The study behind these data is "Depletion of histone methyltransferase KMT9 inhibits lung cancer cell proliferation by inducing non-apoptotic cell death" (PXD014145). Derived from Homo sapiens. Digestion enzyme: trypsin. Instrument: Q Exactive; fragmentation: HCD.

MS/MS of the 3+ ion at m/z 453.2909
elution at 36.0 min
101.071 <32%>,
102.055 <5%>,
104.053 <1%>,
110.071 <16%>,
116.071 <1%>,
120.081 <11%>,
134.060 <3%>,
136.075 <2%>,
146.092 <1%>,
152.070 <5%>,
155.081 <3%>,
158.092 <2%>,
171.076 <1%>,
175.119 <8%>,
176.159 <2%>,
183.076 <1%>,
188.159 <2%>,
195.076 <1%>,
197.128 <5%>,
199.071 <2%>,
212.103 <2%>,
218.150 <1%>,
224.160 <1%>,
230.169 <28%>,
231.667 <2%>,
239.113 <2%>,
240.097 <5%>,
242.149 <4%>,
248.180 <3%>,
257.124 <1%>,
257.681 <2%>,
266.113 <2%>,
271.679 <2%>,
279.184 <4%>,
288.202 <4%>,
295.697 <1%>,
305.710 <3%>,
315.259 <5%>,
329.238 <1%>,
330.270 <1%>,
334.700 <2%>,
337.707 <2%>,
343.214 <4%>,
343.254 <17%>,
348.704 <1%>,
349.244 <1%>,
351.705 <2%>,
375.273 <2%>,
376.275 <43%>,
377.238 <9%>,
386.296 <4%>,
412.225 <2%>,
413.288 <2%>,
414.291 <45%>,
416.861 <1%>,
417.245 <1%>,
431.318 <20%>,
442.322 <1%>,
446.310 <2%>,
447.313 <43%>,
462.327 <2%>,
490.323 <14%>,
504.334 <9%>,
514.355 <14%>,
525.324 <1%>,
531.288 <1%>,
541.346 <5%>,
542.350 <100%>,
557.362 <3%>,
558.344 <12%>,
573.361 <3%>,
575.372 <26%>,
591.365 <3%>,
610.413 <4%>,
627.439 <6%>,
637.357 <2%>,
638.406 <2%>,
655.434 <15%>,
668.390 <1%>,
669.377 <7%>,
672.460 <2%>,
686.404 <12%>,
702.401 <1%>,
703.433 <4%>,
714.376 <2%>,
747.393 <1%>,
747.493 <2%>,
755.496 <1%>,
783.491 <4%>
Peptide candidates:
  (+229.16)-LAQIQQAK(+229.16) | near certain, 99%
Modified residues: a TMT 6/10/11-plex tag on the N-terminus and a TMT 6/10/11-plex tag on K8
Formula: C55[13C]8H110N14[15N]2O16
Calculated mass: 1356.8495 Da
Precursor mass error: +1.0 ppm
Matched intensity: 66%
Measured neutral mass: 1356.851 Da
Residues whose order the peaks leave open: none
Peak annotations: 542.350 is b3, 414.291 is b2, 376.275 is y1, 447.313 is y2, 101.071 is immonium Q, 230.169 is tag ion, 575.372 is y3, 343.254 is b1, 655.434 is b4, 514.355 is a3, 686.404 is y4-NH3, 558.344 is y3-NH3, 627.439 is a4, 315.259 is a1, 386.296 is a2, 783.491 is b5, 703.433 is y4, 242.149 is internal QI, 557.362 is y3-H2O, 638.406 is b4-NH3, 755.496 is a5, 224.160 is y2++, 525.324 is b3-NH3, 257.124 is internal QQ